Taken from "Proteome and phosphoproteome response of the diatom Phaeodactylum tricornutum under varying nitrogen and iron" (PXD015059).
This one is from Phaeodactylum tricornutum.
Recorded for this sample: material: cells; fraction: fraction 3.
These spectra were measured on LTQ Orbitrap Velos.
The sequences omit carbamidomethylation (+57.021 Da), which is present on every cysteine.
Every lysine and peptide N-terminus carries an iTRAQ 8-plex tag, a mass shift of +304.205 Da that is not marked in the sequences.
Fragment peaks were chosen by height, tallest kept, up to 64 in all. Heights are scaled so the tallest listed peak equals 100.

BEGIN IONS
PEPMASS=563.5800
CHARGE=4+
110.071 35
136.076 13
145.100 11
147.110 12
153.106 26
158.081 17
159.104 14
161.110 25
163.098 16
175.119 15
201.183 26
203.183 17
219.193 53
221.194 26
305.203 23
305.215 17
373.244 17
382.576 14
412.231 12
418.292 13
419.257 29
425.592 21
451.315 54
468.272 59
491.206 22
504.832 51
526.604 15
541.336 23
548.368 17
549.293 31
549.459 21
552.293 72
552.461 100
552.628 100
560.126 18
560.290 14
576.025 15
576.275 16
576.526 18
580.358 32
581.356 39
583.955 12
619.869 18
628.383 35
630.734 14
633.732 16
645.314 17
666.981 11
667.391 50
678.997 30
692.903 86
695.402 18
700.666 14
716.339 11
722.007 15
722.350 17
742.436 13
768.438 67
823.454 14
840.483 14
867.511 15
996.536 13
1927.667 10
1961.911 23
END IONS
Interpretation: YLNQKEVTSEK
Conf.: 99%
Other candidates: n/a
Modifications: only the fixed ones
Formula: C79[13C]21H167N24[15N]3O30
Theoretical neutral mass: 2250.2988 Da
Residues whose order the peaks leave open: none
Annotated peaks:
| m/z | ion |
|---|---|
| 136.076 | imm Y |
| 305.215 | cleaved tag |
| 451.315 | y1 |
| 468.272 | b1 |
| 580.358 | y2 |
| 581.356 | b2 |
| 619.869 | b5-17^2 |
| 628.383 | b5^2 |
| 667.391 | y3 |
| 692.903 | b6^2 |
| 695.402 | b3 |
| 742.436 | b7^2 |
| 768.438 | y4 |
| 823.454 | b4 |
| 867.511 | y5 |
| 996.536 | y6 |